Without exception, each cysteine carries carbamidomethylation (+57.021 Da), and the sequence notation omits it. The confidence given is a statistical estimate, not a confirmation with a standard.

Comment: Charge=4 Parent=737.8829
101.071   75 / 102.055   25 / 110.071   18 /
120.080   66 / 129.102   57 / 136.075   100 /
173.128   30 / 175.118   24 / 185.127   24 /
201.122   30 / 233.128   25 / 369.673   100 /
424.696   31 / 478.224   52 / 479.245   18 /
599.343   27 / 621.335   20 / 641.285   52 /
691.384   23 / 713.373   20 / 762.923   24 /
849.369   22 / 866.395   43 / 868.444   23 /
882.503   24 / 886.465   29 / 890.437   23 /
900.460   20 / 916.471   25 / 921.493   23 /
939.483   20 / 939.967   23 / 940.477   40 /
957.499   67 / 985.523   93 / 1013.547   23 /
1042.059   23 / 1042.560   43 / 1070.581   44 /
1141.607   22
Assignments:
175.12,y1
478.22,y4
641.29,y5
369.67,y6++
866.40,y7
890.44,y15++
939.97,y16++
886.47,b8
957.50,b9
479.25,b9++
1070.58,b10
985.52,b18++
1042.06,b19++
849.37,y7-NH3
424.70,y7-H2O++
868.44,b8-H2O
939.48,b9-H2O
940.48,b9-NH3
102.06,a1
173.13,internal SL-CO
185.13,internal LA
201.12,internal SL
101.07,imm. Q
136.08,imm. Y
1042.56,b19++ isotope
Putative peptide: EKTQQSLAAIVDSLKLDEIQPYSSER, good
Modified residues: none | Formula: C127H210N34O46 | Calculated mass: 2947.5138 Da | Intensity explained: 72% | From protein: Ankyrin repeat domain-containing protein 12 (ANKRD12, Q6UB98)

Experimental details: Sample organism: Homo sapiens. Sample conditions: extract: whole proteome; method: triplex SILAC (light/medium/heavy), basic reversed-phase fractionation, Q Exactive; silac mix: light lenalidomide 1 uM, medium lenalidomide 10 uM, heavy DMSO; fraction: 18. The proteins had been digested by trypsin. The spectra were recorded with HCD fragmentation.